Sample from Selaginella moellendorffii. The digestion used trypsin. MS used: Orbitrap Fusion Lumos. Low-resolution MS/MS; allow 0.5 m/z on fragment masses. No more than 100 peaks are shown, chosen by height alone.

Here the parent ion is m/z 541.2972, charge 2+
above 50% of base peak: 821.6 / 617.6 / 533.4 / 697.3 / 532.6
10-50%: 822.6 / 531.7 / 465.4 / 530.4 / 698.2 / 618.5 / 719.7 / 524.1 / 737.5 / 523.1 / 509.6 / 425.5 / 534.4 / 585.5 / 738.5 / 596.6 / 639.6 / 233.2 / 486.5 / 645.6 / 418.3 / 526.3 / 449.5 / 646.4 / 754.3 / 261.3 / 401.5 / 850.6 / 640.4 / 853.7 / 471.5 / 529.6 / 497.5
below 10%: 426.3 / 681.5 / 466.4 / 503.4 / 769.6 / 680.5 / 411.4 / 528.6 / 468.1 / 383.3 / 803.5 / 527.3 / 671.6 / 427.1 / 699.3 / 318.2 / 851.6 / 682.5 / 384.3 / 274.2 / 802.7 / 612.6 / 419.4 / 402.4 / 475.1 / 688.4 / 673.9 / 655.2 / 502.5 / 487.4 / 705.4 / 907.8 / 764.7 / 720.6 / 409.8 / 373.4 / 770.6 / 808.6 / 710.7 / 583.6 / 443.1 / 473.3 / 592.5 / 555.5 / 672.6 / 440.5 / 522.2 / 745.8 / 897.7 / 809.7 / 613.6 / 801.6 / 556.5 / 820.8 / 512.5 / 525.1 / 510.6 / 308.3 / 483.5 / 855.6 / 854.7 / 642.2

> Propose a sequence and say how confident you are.
FLGM[Oxidation]PFVVR
P(correct): 99%

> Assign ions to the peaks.
  233.2 a(2)
  261.3 b(2)
  274.2 y(2)
  318.2 b(3)
  373.4 y(3)
  411.4 y(7)^2+
  465.4 b(4)
  466.4 b(4) isotope
  532.6 precursor-H2O^2+
  617.6 y(5)
  618.5 y(5) isotope
  764.7 y(6)
  808.6 b(7)
  821.6 y(7)
  822.6 y(7) isotope

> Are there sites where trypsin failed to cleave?
No site was missed.